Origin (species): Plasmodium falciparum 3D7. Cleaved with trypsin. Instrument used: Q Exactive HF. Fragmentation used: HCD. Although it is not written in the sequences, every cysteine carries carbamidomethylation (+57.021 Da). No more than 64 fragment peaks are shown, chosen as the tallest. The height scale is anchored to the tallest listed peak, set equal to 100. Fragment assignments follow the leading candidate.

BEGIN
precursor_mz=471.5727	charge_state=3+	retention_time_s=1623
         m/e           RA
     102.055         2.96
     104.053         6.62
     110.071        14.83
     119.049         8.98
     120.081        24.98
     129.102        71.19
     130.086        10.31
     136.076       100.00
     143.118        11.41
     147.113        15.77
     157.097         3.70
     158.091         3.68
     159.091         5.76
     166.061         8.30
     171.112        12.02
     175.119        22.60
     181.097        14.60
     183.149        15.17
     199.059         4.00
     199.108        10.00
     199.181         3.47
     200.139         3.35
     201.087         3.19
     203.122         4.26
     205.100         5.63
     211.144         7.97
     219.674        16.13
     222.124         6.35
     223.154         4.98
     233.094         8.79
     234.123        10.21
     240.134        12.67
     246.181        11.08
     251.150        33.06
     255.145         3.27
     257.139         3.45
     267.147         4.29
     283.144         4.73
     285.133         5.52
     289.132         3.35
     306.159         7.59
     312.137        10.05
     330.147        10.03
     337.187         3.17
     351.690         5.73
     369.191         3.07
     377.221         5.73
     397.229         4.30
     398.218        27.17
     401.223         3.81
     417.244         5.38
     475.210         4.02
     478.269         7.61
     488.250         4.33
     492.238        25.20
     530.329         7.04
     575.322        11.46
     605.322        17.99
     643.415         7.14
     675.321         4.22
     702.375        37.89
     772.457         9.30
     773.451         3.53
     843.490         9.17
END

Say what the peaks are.
  147.113 y1
  246.181 y2
  377.221 y3
  478.269 y4
  575.322 y5
  251.150 b2
  398.218 b3
  675.321 b5
  129.102 y1-H2O
  130.086 y1-NH3
  223.154 a2
  312.137 PTM-H2O internal
  330.147 PTM internal
  104.053 imm. M
  110.071 imm. H
  120.081 imm. F
  136.076 imm. Y

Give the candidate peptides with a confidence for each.
1. LHFYNYPTMVK | confident

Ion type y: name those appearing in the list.
y1, y2, y3, y4 and y5.

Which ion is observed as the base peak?
You are looking at imm. Y at m/z 136.076, which corresponds to the immonium ion of tyrosine.

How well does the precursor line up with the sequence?
The calculated m/z comes out at 471.5726, for an error of +0.3 ppm.

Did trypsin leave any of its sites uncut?
No site was missed.